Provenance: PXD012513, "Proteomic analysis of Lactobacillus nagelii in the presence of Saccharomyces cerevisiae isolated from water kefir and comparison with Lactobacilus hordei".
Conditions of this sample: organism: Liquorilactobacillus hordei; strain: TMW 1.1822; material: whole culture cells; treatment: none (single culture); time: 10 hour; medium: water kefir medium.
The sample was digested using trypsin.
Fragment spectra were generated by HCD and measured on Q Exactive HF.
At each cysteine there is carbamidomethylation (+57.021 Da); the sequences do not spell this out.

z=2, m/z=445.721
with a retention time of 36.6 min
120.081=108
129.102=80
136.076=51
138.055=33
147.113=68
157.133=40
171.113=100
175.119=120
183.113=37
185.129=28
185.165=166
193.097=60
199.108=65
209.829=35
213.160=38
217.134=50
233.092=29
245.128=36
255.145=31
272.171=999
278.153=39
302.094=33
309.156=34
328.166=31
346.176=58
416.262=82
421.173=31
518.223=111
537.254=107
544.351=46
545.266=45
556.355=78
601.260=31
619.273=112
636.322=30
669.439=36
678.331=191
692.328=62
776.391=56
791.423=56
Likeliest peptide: TPFTGDPR 0.98
Modified residues: none | Calculated mass: 889.4294 Da | Share of listed intensity explained: 56% | Protein match: Glutamine synthetase (BSQ49_07685, A0A3Q8CEV0) | Order taken from the database: T1-P2, T4-D6
Fragment ions:
* 120.081 = imm. F
* 171.113 = a2
* 175.119 = y1
* 199.108 = b2
* 217.134 = internal PF-CO
* 245.128 = internal PF
* 255.145 = y2-NH3
* 272.171 = y2
* 328.166 = b3-H2O
* 346.176 = b3
* 421.173 = internal FTGD
* 518.223 = internal PFTGD
* 545.266 = y5
* 601.260 = b6-H2O
* 619.273 = b6